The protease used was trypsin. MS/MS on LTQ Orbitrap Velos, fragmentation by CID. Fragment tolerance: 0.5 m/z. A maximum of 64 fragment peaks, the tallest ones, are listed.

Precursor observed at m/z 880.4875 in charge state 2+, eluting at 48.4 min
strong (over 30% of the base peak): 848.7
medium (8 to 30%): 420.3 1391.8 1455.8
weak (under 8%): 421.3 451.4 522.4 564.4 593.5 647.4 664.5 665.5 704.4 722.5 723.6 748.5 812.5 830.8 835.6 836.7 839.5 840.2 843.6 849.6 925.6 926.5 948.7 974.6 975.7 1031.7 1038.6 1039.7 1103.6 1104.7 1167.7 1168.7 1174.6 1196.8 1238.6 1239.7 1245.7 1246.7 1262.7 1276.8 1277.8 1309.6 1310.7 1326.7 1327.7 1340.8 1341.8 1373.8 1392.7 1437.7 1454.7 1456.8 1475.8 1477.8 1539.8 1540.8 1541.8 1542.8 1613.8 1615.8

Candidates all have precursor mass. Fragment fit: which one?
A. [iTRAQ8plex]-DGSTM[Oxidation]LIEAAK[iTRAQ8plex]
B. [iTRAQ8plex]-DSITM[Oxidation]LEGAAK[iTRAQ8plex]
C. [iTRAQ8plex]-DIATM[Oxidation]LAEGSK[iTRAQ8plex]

[iTRAQ8plex]-DGSTM[Oxidation]LIEAAK[iTRAQ8plex], option A. In terms of matched b and y ions, the counts are 17 for A, 9 for B and 4 for C.

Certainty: very high, 99%
Peak assignments: 420.3 [b1], 421.3 [b1 M+1], 451.4 [y1], 522.4 [y2], 564.4 [b3], 593.5 [y3], 665.5 [b4], 722.5 [y4], 723.6 [y4 M+1], 812.5 [b5], 835.6 [y5], 836.7 [y5 M+1], 925.6 [b6], 926.5 [b6 M+1], 948.7 [y6], 1038.6 [b7], 1039.7 [b7 M+1], 1167.7 [b8], 1168.7 [b8 M+1], 1238.6 [b9], 1239.7 [b9 M+1], 1309.6 [b10], 1310.7 [b10 M+1], 1340.8 [y10], 1341.8 [y10 M+1]